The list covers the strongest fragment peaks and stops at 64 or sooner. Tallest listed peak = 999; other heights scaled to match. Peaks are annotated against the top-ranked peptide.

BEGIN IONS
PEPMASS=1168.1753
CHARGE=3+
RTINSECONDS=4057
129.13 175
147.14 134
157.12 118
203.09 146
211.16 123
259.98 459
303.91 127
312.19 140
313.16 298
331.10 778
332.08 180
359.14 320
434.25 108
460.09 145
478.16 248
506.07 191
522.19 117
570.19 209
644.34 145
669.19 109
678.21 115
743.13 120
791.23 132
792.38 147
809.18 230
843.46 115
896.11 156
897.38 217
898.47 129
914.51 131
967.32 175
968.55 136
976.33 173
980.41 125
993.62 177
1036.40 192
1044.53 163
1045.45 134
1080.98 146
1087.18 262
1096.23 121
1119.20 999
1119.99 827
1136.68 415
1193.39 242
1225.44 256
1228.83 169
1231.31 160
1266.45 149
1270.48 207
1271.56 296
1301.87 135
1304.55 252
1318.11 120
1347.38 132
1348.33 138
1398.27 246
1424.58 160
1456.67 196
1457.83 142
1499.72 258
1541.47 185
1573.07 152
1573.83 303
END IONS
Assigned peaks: 147.14 = y1 | 897.38 = y8 | 1044.53 = y9 | 1270.48 = y11 | 976.33 = y17++ | 1119.20 = y20++ | 1225.44 = y22++ | 1304.55 = y24++ | 1398.27 = y26++ | 1573.07 = y29++ | 203.09 = b2 | 259.98 = b3 | 359.14 = b4 | 506.07 = b5 | 809.18 = b8 | 896.11 = b9 | 1266.45 = b13 | 791.23 = b8-H2O | 1036.40 = b11-H2O | 331.10 = a4 | 478.16 = a5 | 967.32 = b19++ or y17-H2O++ | 1347.38 = b26++ or y25++ | 898.47 = y8 iso1 | 1045.45 = y9 iso1
Proposed sequence: SDGVFSDTSSAIVPSTHM(ox)PDANPEFSSGEMQMK, 98%
Modifications: oxidation on M18 | Molecular formula: C146H224N38O56S3 | Theoretical neutral mass: 3501.5011 Da | Error: +0.9 ppm | Source protein: Rab11 family-interacting protein 2 (Rab11fip2, G3XA57)

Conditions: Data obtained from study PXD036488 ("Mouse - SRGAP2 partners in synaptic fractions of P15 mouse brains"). The sample originates from Mus musculus. The sample: strain: Swiss; material: brain synaptic membrane fraction; time: postnatal day 15; extract: co-immunoprecipitation, on-bead tryptic digest. The peptides result from digestion with trypsin. Spectra were acquired by HCD fragmentation; the instrument was Orbitrap Fusion. Fragment tolerance: 0.5 m/z.